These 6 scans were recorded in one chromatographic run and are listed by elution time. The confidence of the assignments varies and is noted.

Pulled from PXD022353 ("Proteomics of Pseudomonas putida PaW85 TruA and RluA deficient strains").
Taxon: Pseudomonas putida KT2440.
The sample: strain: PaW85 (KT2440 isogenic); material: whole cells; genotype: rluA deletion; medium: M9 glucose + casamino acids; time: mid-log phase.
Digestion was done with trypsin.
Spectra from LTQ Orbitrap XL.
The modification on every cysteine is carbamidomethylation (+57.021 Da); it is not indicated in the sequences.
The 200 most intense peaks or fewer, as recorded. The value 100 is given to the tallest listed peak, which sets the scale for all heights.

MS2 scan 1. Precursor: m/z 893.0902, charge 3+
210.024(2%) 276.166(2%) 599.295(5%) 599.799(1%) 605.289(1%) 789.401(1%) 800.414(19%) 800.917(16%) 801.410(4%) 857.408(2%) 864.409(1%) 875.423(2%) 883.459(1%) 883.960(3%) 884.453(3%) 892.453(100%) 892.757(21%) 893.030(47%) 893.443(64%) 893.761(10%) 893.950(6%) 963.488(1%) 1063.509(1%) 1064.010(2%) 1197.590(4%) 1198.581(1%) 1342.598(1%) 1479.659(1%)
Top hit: FRVPDAGSYWYHPHVSSSEELGR as its M+1 isotope [60%]
Observed mass: 2676.249 Da (M+1 peak)
Matched peaks:
y8	864.409
y9	963.488
y11	1197.590
y11²⁺	599.295
b11	1342.598
b12	1479.659
b14²⁺	857.408
p³⁺	892.757
y11²⁺ 13C	599.799

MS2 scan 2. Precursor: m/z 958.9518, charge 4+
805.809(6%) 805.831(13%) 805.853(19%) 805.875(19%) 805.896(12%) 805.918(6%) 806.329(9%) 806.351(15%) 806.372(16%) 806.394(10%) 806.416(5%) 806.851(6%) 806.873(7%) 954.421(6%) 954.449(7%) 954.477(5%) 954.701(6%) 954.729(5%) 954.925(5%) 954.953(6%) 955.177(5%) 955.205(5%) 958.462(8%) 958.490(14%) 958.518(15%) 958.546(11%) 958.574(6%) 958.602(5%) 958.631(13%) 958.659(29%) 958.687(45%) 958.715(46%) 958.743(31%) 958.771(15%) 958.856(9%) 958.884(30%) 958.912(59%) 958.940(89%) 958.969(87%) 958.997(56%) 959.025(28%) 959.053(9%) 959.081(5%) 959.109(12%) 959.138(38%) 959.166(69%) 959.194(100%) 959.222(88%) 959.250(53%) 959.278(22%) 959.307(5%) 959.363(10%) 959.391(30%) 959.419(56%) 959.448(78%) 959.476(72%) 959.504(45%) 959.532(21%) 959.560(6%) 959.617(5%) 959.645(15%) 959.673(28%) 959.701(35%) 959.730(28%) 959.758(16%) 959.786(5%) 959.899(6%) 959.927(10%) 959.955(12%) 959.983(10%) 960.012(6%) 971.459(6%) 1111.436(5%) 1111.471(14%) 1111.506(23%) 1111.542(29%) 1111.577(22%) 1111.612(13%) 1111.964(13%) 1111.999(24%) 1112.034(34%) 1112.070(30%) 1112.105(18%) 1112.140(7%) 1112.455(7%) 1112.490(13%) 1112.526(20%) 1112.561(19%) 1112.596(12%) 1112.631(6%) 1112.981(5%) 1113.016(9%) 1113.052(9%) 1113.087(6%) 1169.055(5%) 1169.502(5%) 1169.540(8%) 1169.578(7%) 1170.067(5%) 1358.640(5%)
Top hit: GVRPDMVTDQTSAHDPLNGYLPAGWTWEQYRDR as its M+1 isotope [45%]; alternatively GVRPDMVTDQTSAHDPLNGYLPAGWTWEEYRDR [15%]
The evidence is split between these peptides.
Observed mass: 3831.778 Da (M+1 peak)
Matched peaks (first sequence):
y18²⁺	1111.542
y19²⁺	1169.055
y24³⁺	954.449
b9	971.459
b13	1358.640

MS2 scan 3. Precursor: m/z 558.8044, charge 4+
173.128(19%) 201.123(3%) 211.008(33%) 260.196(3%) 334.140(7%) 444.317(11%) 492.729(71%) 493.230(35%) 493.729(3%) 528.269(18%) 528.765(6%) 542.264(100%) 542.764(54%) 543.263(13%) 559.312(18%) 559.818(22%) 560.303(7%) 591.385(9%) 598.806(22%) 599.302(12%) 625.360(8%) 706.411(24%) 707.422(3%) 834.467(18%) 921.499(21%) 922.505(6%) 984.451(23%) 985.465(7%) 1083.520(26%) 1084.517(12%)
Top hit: LFHRDGEEVILSGADFALLK as its M+2 isotope [90%]
Mods: none
Cleavages seen: 9 of 19
Source protein: DNA-binding response regulator (gltR-II, Q88P41)
Residues: 152-171
Protein's organism: Pseudomonas putida
Observed mass: 2231.188 Da (M+2 peak)
Matched peaks:
y2	260.196
y4	444.317
y5	591.385
y6	706.411
y8	834.467
y9	921.499
b8	984.451
b8²⁺	492.729
b9	1083.520
b9²⁺	542.264
b10²⁺	598.806
internal LS-CO	173.128
internal LS	201.123
internal ADF	334.140
b8²⁺ 13C	493.230
b8²⁺ 13C2	493.729
b9²⁺ 13C	542.764
b9²⁺ 13C2	543.263
b10²⁺ 13C	599.302
y9 13C	922.505
b9 13C	1084.517

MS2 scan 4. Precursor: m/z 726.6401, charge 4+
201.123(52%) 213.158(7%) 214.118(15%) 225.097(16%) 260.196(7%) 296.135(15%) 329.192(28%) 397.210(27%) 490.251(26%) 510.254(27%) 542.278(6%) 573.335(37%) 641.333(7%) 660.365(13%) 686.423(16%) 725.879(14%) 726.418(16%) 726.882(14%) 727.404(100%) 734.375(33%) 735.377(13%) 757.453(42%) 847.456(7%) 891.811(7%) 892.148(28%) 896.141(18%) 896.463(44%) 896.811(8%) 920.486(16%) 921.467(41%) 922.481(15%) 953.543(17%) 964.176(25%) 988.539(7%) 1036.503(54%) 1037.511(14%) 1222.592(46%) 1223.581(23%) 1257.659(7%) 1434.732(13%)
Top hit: VLGMIPHATLESGQPIADWQALAQQVK as its M+2 isotope [90%]
Mods: none
Cleavages seen: 7 of 26
Source protein: LolC (lolC, Q88KY5)
Residues: 59-85
Protein's organism: Pseudomonas putida
Observed mass: 2902.531 Da (M+2 peak)
Matched peaks:
y5	573.335
y6	686.423
y7	757.453
y11	1257.659
b2	213.158
b9	920.486
b14	1434.732

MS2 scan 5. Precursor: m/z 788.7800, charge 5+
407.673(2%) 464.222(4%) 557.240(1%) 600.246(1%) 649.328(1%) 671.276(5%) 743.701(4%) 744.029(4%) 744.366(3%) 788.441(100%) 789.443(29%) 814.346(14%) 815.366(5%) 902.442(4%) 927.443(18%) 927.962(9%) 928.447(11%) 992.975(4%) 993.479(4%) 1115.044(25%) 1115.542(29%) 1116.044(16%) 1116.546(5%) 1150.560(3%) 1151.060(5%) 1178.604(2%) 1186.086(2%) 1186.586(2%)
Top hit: GHGFSAQELLGGDPAMAAPFMGGEFATIYLSPKDYHR as its M+1 isotope [90%]
Mods: none
Cleavages seen: 9 of 36
Source protein: Phosphatidylserine decarboxylase proenzyme (psd, Q88DB9)
Residues: 109-145
Protein's organism: Pseudomonas putida
Observed mass: 3938.864 Da (M+1 peak)
Matched peaks:
y7	902.442
y9	1178.604
y17²⁺	992.975
y19²⁺	1115.044
y19³⁺	743.701
y20²⁺	1150.560
y21²⁺	1186.086
b6	557.240
b8	814.346
b8²⁺	407.673
b9	927.443
b9²⁺	464.222
y19³⁺ 13C	744.029
y19³⁺ 13C2	744.366
b9 13C	928.447
y17²⁺ 13C	993.479
y19²⁺ 13C	1115.542
y19²⁺ 13C2	1116.044
y19²⁺ 13C3	1116.546
y20²⁺ 13C	1151.060
y21²⁺ 13C	1186.586

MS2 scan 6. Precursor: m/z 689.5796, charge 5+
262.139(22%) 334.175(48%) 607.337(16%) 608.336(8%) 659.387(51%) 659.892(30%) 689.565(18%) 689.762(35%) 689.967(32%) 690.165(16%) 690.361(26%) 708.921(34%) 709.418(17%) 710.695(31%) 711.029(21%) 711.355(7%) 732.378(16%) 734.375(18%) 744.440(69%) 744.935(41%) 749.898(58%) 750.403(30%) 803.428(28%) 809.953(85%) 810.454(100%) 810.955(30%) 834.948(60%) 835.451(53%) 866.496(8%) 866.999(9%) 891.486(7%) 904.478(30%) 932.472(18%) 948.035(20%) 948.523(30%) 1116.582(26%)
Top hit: YTGKGNLVAVISDGTAILGLGDLGPLASKPVMEGK as its M+2 isotope [60%]
Observed mass: 3442.862 Da (M+2 peak)
Matched peaks:
y12²⁺	607.337
y15²⁺	749.898
y17²⁺	834.948
y18²⁺	891.486
y19²⁺	948.035
b7	734.375
b9	904.478
y15²⁺ 13C	750.403
y17²⁺ 13C	835.451